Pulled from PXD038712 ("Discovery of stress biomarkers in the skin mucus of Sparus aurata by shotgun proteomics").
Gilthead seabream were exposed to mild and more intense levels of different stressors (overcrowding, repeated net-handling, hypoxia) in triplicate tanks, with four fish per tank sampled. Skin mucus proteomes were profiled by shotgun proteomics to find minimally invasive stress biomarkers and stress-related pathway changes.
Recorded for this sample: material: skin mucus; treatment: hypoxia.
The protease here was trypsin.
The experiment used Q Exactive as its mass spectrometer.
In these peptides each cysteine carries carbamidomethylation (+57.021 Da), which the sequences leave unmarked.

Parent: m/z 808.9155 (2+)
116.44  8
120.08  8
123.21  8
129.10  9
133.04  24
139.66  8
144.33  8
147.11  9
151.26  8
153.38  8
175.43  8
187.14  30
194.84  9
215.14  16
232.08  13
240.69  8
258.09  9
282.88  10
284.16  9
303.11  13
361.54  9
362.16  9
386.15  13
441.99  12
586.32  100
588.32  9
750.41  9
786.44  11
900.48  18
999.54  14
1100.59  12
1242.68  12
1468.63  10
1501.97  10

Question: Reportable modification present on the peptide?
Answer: Negative.

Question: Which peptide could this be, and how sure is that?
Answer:
1) TLCAATVNSLPGGIDK [high, 99%]

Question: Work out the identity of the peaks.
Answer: y_1-H2O (129.10), imm C(cam) (133.04), y_1 (147.11), a_2 (187.14), b_2 (215.14), internal CA (232.08), internal CAA (303.11), y_6 (586.32), y_8 (786.44), y_9 (900.48), y_10 (999.54), y_11 (1100.59), y_13 (1242.68)

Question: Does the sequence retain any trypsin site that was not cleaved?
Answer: No missed sites.

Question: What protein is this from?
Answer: Complement C3-like (LOC115582874, A0A671YQN5), residues 1153 to 1168 (shared; other genes: 1).